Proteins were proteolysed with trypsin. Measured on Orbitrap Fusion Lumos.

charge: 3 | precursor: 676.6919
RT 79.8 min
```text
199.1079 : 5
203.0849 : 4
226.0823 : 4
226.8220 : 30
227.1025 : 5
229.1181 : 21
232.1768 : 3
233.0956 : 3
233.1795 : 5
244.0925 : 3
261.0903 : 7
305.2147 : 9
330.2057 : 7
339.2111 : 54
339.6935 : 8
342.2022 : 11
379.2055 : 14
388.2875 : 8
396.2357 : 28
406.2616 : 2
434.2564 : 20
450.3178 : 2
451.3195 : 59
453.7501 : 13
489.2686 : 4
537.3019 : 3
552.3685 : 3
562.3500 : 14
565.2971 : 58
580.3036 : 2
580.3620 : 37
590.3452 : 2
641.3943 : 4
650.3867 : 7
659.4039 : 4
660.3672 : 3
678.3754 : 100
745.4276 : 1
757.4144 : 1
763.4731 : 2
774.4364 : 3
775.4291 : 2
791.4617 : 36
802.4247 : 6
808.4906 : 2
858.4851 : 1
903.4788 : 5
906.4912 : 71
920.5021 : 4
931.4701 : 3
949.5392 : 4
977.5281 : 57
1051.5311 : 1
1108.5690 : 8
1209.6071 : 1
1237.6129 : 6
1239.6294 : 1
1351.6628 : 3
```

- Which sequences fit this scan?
  (tmtpro)-EMLLDAMENPEK(tmtpro)
How sure: 99%

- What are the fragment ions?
  int(PE-CO) = 199.1079, int(AM) = 203.0849, int(EN-H2O) = 226.0823, int(PE) = 227.1025, int(LD) = 229.1181, int(ME-CO) = 233.0956, int(EN) = 244.0925, int(ME) = 261.0903, tag ion = 305.2147, y3-H2O++ = 330.2057, y3++ = 339.2111, int(LLD) = 342.2022, y4++ = 396.2357, a1 = 406.2616, b1 = 434.2564, y1 = 451.3195, a2 = 537.3019, y2-H2O = 562.3500, b2 = 565.2971, y2 = 580.3620, a3 = 650.3867, y3-H2O = 659.4039, b3-H2O = 660.3672, b3 = 678.3754, a4 = 763.4731, y4-NH3 = 774.4364, b4 = 791.4617, y5-NH3 = 903.4788, b5 = 906.4912, y5 = 920.5021, a6 = 949.5392, b6 = 977.5281, y6 = 1051.5311, b7 = 1108.5690, b8 = 1237.6129, b9 = 1351.6628

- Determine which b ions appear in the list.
  b1, b2, b3, b4, b5, b6, b7, b8 and b9.

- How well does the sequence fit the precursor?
  Calc. m/z 676.6928, error -1.3 ppm.

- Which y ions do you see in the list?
  y1, y2, y3, y4, y5 and y6.

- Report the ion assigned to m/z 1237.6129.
  m/z: 1237.6129 | Ion: b8 | Description: the first 8 residues (EMLLDAME), charge 1+